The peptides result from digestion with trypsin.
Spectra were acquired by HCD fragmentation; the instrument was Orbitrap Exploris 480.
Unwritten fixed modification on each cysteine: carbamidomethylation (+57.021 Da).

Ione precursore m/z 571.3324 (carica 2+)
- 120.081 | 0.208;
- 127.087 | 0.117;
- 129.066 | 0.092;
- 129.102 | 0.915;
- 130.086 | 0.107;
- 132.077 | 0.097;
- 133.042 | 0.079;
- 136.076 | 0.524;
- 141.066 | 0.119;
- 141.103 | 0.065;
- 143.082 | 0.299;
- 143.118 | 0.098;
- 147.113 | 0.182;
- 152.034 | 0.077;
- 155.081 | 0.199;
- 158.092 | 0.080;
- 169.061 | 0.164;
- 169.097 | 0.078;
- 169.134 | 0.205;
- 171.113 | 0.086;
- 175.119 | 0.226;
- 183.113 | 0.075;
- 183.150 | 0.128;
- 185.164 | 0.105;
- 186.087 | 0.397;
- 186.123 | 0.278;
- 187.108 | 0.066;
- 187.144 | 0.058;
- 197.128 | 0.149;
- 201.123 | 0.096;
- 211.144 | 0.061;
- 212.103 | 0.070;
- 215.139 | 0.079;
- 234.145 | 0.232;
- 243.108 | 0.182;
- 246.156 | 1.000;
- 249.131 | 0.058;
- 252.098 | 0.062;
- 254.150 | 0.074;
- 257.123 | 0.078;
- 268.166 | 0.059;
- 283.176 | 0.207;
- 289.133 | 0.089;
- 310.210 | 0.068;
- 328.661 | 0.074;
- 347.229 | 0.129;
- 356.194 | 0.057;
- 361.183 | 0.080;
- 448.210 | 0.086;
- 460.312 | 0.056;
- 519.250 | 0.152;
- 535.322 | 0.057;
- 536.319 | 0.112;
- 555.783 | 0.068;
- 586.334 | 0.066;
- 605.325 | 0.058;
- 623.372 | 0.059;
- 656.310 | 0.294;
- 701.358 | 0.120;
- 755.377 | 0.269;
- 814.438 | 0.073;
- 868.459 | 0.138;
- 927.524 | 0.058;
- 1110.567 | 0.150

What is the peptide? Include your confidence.
ITLIDAATPAR - 0.99

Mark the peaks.
- 158.092: y(1)-NH3
- 175.119: y(1)
- 187.144: a(2)
- 197.128: b(2)-H2O
- 215.139: b(2)
- 246.156: y(2)
- 310.210: b(3)-H2O
- 586.334: y(6)
- 701.358: y(7)
- 814.438: y(8)
- 927.524: y(9)

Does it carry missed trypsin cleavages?
It has none.

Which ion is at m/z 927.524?
The ion at m/z 927.524 is y(9), corresponding to the last 9 residues (LIDAATPAR), charge 1+.

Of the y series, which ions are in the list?
y1, y2, y6, y7, y8 and y9.

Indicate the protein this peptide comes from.
2-octaprenyl-6-methoxyphenol hydroxylase, FAD/NAD(P)-binding protein (ubiH, Q1LRB0), residues 41 to 51.